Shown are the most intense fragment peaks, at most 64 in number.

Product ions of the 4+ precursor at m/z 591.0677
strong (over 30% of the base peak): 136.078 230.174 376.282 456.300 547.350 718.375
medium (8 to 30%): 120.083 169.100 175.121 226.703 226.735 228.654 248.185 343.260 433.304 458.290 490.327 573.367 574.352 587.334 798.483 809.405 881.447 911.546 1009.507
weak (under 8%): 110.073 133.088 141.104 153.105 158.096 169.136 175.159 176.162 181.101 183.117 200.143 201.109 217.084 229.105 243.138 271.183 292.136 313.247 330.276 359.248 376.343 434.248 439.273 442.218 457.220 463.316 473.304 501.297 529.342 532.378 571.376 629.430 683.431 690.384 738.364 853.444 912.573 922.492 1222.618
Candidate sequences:
1. (tmt)-IDEMYQVNPMLDNLPAIR (confident)
Molecular formula: C101[13C]4H170N25[15N]O31S2
Theoretical neutral mass: 2360.2071 Da
Matched intensity: 45%
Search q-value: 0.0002
Precursor neutral mass: 2360.242 Da
Order not shown by the fragments: V7-N8, P9-M10, L11-D12, N13-L14, A16-I17
Peak annotations:
mz,ion
175.121,y1
359.248,y3
456.300,y4
228.654,y4++
683.431,y6
911.546,y8
343.260,b1
458.290,b2
587.334,b3
718.375,b4
881.447,b5
1009.507,b6
1222.618,b8
158.096,y1-NH3
271.183,y2-NH3
439.273,y4-NH3
690.384,a4
853.444,a5
442.218,int. VNPM
457.220,int. PMLD
136.078,Y immonium
230.174,cleaved tag

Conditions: Material from Arabidopsis thaliana was analysed. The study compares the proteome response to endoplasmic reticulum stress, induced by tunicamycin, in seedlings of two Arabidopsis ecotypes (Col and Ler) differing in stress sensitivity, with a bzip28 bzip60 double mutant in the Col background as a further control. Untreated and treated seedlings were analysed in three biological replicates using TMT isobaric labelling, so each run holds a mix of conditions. Sample details: material: whole seedlings. The digestion used trypsin. Mass spectrometer: Q Exactive. Fragmentation method: HCD.